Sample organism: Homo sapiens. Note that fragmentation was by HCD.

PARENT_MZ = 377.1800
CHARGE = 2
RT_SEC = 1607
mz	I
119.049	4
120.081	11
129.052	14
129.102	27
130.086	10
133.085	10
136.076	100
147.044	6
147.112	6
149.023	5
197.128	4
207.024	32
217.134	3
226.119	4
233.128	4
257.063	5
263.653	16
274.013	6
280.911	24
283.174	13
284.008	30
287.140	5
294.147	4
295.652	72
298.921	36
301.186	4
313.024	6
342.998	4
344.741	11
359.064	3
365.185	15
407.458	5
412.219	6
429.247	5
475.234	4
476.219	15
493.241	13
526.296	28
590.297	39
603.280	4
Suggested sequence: YPQAM[+15.9949]K [90%]
Modified residues: oxidation on M5; Chemical formula: C33H52N8O10S; Calculated monoisotopic mass: 752.3527 Da; Precursor mass error: -9.6 ppm; Matched intensity: 61%; Bonds covered: 5 of 5; Protein: Stress-induced-phosphoprotein 1 (STIP1, P31948); Residues: 376-381; Organism: Homo sapiens; Neutral mass: 752.345 Da; Order not shown by the fragments: none
Fragment matches:
y1 +K: 147.11
y2 +M[+15.9949]: 294.15
y3 +A: 365.19
y4 +Q: 493.24
y5 +P: 590.30
y5(2+): 295.65
y1-H2O: 129.10
y1-NH3: 130.09
y3-CH4SO: 301.19
y4-CH4SO: 429.25
y4-H2O: 475.23
y4-NH3: 476.22
y5-CH4SO: 526.30
y5-CH4SO(2+): 263.65
y5-NH3(2+): 287.14
a2: 233.13
int. PQ: 226.12
Imm-Y: 136.08